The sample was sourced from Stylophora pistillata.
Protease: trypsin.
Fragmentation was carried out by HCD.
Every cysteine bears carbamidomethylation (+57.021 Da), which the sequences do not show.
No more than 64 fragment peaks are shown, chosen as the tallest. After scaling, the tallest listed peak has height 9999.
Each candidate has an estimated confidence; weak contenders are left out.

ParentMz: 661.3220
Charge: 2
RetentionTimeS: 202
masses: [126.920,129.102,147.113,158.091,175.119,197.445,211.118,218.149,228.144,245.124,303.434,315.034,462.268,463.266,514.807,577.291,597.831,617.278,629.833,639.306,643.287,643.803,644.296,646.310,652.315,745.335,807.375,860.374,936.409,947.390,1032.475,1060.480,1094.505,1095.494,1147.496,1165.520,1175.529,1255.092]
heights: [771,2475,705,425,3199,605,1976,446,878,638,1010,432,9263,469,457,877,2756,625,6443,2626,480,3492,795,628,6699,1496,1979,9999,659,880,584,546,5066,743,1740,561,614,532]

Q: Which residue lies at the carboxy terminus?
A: Arginine (R).

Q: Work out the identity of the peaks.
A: 860.374 b8, 462.268 y4, 652.315 parent-H2O++, 1094.505 y10, 175.119 y1, 807.375 y7, 211.118 b2-NH3, 1147.496 b11, 745.335 b7, 947.390 b9, 228.144 b2, 577.291 y5, 936.409 y8, 245.124 y2-NH3, 617.278 y11-NH3++, 1060.480 b10, 158.091 y1-NH3

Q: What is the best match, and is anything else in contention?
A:
- ARGTETEDSLSR, 99%

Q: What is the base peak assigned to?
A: The peak at m/z 860.374 is the ion b8, which here means the first 8 residues (ARGTETED), charge 1+.

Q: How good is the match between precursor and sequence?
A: The calculated value is m/z 661.3208, and the resulting error is +1.9 ppm.